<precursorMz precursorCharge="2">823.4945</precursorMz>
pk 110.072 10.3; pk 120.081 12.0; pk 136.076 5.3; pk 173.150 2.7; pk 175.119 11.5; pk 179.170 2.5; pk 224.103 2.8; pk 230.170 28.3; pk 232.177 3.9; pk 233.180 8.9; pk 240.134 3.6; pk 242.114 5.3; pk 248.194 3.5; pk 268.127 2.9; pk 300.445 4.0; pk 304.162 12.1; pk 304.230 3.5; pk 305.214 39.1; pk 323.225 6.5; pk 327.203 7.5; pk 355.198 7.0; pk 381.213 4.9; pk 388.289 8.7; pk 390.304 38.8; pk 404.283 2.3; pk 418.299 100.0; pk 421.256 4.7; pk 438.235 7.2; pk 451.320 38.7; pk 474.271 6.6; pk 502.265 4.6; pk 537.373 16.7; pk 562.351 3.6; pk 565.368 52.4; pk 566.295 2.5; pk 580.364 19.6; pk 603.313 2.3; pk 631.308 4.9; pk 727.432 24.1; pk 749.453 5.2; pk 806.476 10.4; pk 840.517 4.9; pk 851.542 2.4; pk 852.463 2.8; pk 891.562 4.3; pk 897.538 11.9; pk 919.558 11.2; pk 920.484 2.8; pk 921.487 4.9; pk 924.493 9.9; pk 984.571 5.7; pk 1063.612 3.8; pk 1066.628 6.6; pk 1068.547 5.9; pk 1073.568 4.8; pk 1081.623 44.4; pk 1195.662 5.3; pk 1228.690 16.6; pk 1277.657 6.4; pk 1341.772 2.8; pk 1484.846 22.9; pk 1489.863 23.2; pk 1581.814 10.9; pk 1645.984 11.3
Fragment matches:
m/z 418.299: b1+
m/z 565.368: b2+
m/z 1081.623: y7+
m/z 305.214: cleaved tag
m/z 390.304: a1+
m/z 451.320: y1+
m/z 727.432: y3+
m/z 580.364: y2+
m/z 537.373: a2+
m/z 1228.690: y8+
m/z 120.081: immonium F
m/z 897.538: y5+
m/z 1645.984: precursor+
m/z 919.558: b6+
m/z 806.476: b5+
m/z 355.198: internal-PSGL
m/z 1066.628: b7+
m/z 984.571: y6+
m/z 242.114: internal-PSG
m/z 1195.662: b8+
m/z 749.453: b4+
m/z 840.517: y4+
m/z 631.308: internal-PSGLFE
m/z 502.265: internal-PSGLF
m/z 891.562: a6+
m/z 1063.612: y7-H2O+
m/z 562.351: y2-H2O+
m/z 224.103: internal-PSG-H2O
Interpretation: (tmtpro)-LFPSGLFEK(tmtpro)
ID confidence: 99%
Formula: C67[13C]14H126N12[15N]4O19
Mass error: +0.5 ppm
Bond coverage: 8 of 8
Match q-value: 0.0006
From protein: Small ribosomal subunit protein uS9m (MRPS9, P82933)
Position in protein: 111-119
Neutral mass: 1644.974 Da
Peptide ends: one end was not made by the enzyme

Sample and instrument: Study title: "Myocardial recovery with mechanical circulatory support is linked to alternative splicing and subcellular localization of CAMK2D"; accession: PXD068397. Sample organism: Homo sapiens. Proteins were subjected to digestion with trypsin. Instrument = Q Exactive HF-X. Fragment m/z values are singly charged equivalents where a charge could be assigned, and as recorded otherwise.